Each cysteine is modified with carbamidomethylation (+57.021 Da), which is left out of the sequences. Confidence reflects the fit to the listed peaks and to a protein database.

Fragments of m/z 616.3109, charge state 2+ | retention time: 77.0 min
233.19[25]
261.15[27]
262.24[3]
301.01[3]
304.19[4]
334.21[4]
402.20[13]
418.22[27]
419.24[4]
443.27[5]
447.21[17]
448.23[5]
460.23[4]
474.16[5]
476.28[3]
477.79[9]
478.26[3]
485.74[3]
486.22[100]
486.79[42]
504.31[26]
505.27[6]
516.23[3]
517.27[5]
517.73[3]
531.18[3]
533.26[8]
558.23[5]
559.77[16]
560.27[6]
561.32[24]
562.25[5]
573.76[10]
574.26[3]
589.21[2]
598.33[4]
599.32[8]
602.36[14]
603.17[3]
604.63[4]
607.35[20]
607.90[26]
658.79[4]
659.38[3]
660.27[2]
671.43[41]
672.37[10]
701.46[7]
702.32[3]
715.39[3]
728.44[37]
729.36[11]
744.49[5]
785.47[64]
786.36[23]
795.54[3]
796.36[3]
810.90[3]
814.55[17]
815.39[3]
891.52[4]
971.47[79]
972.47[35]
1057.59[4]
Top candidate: IFWGGPGVNER
Conf.: 99%
PTMs: none
Calculated mass: 1230.6146 Da
Precursor error: -5.9 ppm
Intensity explained: 74%
Protein match: NADP-dependent oxidoreductase domain-containing protein (AB1Y20_005318, A0AB34J3Y8)
Fragment matches: y2 304.19; y3 418.22; y4 517.27; y5 574.26; y6 671.43; y7 728.44; y8 785.47; y9 971.47; y10++ 559.77; b2 261.15; b3 447.21; b4 504.31; b5 561.32; b7 715.39; b8 814.55; b10 1057.59; a2 233.19; a4 476.28; y9++ or b4-H2O 486.22; prec-H2O++ 607.35; b3 M+1 448.23; b4 M+1 505.27; b5 M+1 562.25; y6 M+1 672.37; y7 M+1 729.36; y8 M+1 786.36; b8 M+1 815.39; y9 M+1 972.47

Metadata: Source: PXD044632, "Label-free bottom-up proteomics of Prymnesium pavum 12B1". The sample comes from Prymnesium parvum. Conditions of this sample: strain: 12B1; material: lyophilized cell pellet; extract: tryptic peptides (urea/SDS lysate). The digesting enzyme was trypsin. For these measurements the instrument was Orbitrap Fusion and fragmentation was done by CID. Fragment tolerance: 0.5 m/z.